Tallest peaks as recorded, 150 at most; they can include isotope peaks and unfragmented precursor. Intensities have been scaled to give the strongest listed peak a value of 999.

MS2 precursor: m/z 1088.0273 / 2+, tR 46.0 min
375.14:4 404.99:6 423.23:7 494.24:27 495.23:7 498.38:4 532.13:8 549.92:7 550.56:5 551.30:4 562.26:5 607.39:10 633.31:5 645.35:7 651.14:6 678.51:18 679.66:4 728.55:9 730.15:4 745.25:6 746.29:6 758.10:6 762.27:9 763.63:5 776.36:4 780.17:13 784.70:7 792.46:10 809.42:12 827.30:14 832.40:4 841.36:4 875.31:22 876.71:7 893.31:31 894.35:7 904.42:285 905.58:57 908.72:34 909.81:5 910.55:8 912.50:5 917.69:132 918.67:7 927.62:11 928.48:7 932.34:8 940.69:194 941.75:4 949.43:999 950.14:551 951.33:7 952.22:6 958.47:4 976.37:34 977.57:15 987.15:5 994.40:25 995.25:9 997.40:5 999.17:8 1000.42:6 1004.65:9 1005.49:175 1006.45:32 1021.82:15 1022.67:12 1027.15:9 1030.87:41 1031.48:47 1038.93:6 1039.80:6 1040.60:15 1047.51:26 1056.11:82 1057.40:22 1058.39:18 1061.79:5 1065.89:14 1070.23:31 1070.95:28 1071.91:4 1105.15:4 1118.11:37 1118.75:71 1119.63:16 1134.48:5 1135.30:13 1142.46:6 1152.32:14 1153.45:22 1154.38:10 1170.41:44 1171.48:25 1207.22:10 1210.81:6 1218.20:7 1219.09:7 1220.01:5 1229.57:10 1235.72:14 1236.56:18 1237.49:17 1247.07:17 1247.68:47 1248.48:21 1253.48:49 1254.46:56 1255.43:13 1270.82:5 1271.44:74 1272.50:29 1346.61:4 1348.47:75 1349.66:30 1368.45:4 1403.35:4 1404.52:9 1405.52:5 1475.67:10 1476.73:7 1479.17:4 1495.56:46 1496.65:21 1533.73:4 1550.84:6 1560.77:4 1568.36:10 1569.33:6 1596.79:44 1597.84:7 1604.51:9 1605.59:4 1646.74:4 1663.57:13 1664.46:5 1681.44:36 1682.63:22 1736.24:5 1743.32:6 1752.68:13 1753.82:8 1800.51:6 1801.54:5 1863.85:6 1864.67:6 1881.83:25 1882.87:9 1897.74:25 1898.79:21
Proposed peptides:
1. NYPGM[+15.9949]TFTELTPEAIAEFK - 0.98
Chemical formula: C99H147N21O32S
Share of listed intensity explained: 56%
Bonds covered: 11 of 18
Neutral mass: 2174.040 Da
Stretches of unproven order: P3-M5, P12-I15, A16-E17, F18-K19
Marked peaks:
494.24 → y4
495.23 → y4 iso1
904.42 → y8
905.58 → y8 iso1
940.69 → y17-H2O^2+
949.43 → y17^2+
1005.49 → y9
1006.45 → y9 iso1
1030.87 → y18^2+
1057.40 → b9
1058.39 → b9 iso1
1153.45 → b10-NH3
1154.38 → b10-NH3 iso1
1170.41 → b10
1171.48 → b10 iso1
1247.68 → y11
1253.48 → b11-H2O
1254.46 → b11-NH3
1255.43 → b11-NH3 iso1
1271.44 → b11
1272.50 → b11 iso1
1348.47 → y12
1349.66 → y12 iso1
1495.56 → y13
1496.65 → y13 iso1
1596.79 → y14
1597.84 → y14 iso1
1881.83 → b17
1882.87 → b17 iso1
1897.74 → y17
1898.79 → y17 iso1

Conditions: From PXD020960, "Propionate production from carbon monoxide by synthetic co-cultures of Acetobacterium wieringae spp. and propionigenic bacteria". Species in the dataset: Acetobacterium wieringae and Anaerotignum neopropionicum DSM 3847. Sample conditions: strain: Acetobacterium wieringae strain JM + Anaerotignum neopropionicum DSM 3847; material: cell pellet; treatment: carbon monoxide with 20 mM acetate; medium: basal medium with 1 mM formate, 0.1 g/L yeast extract, 20 mM acetate, CO/N2/CO2 (50:30:20) headspace; time: day 15; extract: SDS lysate, in-gel trypsin digest; fraction: gel slice 3. Cleaved with trypsin. Instrument = LTQ Orbitrap; fragmentation = CID. Fragment masses are of low resolution, good to about 0.5 m/z.